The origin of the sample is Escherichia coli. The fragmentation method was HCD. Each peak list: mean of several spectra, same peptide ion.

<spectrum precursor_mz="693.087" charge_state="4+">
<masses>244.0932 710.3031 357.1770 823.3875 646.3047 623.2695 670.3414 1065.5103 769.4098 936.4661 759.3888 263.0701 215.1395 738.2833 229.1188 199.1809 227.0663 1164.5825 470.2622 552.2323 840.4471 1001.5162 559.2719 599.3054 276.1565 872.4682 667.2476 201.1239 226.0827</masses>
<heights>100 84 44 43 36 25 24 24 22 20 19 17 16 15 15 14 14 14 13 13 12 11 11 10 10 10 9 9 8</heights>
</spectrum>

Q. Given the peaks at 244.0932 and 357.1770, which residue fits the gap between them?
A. The residue matching the gap of 113.0838 is leucine or isoleucine (L/I), residue mass 113.0841.

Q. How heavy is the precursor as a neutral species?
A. It is 2768.319 Da, since (m/z − 1.00728) × 4 gives that value.

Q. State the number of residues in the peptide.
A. Residues: 25.

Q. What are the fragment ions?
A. 201.1239 (internal IS) | 226.0827 (b2-H2O) | 227.0663 (b2-NH3) | 229.1188 (internal VE) | 244.0932 (b2) | 263.0701 (internal M(+15.99)D) | 276.1565 (y2) | 357.1770 (b3) | 470.2622 (b4) | 552.2323 (y4) | 559.2719 (y5-CH4SO) | 599.3054 (b5) | 623.2695 (y5) | 646.3047 (y6-CH4SO) | 670.3414 (b6) | 710.3031 (y6) | 759.3888 (y7-CH4SO) | 769.4098 (b7) | 823.3875 (y7) | 840.4471 (b8) | 872.4682 (y8-CH4SO) | 936.4661 (y8) | 1001.5162 (y9-CH4SO) | 1065.5103 (y9) | 1164.5825 (y10)

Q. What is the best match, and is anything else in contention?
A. {"DQIIEAVAAM(+15.99)SVM(+15.99)DVVELISAM(+15.99)EEK": 0.99}

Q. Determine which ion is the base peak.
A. m/z 244.0932 is labelled b2, which refers to the first 2 residues (DQ), charge 1+.